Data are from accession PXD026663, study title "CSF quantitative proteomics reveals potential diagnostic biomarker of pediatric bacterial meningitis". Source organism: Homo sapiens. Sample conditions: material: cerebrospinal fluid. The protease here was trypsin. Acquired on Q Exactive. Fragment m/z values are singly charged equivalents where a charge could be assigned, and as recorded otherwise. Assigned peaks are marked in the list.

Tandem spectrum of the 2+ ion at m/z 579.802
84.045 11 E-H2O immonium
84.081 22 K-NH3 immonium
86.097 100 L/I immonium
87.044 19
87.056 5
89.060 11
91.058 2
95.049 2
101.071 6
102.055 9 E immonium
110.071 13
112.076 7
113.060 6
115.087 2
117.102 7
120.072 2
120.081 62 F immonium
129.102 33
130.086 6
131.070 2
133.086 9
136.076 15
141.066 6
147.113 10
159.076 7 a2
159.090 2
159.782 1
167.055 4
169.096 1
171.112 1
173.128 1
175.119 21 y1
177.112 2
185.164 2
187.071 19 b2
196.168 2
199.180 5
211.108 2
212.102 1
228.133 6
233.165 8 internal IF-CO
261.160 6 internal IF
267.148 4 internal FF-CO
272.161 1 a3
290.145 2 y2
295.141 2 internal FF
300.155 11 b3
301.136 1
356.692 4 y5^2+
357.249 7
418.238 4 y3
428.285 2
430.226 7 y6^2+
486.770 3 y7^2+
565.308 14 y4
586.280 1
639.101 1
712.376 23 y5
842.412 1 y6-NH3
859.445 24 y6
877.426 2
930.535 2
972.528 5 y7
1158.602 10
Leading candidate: GEIFFFKDR
Conf.: 0.99
Modifications: none; Theoretical neutral mass: 1157.5869 Da; Intensity explained: 63%; Cleavages seen: 7 of 8; Source protein: 72 kDa type IV collagenase (MMP2, P08253); Location: 483-491; Precursor neutral mass: 1157.589 Da